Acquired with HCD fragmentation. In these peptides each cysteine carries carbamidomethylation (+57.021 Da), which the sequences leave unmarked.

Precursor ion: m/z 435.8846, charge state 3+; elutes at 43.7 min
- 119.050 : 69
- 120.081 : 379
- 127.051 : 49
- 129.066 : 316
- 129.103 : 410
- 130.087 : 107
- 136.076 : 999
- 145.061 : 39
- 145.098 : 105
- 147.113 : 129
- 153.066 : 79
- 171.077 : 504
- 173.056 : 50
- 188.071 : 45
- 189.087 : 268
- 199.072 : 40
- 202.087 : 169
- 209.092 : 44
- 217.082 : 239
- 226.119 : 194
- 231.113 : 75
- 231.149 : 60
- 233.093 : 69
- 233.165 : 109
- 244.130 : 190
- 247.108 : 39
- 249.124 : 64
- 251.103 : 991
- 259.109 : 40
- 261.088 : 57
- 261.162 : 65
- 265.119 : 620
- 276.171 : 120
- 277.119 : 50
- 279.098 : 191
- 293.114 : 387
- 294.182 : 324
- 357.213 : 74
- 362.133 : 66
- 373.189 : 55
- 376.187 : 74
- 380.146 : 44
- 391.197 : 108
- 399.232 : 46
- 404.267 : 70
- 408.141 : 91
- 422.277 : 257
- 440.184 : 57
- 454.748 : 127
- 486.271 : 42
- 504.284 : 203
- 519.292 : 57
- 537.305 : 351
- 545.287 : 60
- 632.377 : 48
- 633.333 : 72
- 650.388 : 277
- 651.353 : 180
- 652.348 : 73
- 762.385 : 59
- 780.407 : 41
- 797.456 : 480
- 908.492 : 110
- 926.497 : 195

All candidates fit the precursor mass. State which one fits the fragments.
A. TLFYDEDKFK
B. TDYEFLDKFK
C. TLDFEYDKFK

Best fit: B

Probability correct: 0.99
Explained peaks: 147.113 [y1]; 294.182 [y2]; 422.277 [y3]; 537.305 [y4]; 650.388 [y5]; 797.456 [y6]; 399.232 [y6^2+]; 926.497 [y7]; 545.287 [y8^2+]; 217.082 [b2]; 380.146 [b3]; 129.103 [y1-18]; 130.087 [y1-17]; 276.171 [y2-18]; 404.267 [y3-18]; 519.292 [y4-18]; 632.377 [y5-18]; 908.492 [y7-18]; 454.748 [y7-18^2+]; 199.072 [b2-18]; 362.133 [b3-18]; 189.087 [a2]; 233.165 [internal-FL-28]; 244.130 [internal-DK]; 249.124 [internal-EF-28]; 251.103 [internal-DY-28]; 259.109 [internal-EF-18]; 261.162 [internal-FL]; 265.119 [internal-YE-28]; 277.119 [internal-EF]; 279.098 [internal-DY]; 293.114 [internal-YE]; 357.213 [internal-LDK]; 376.187 [internal-FLD]; 391.197 [internal-DKF]; 408.141 [internal-DYE]; 440.184 [internal-YEF]; 504.284 [internal-FLDK]; 120.081 [imm. F]; 136.076 [imm. Y]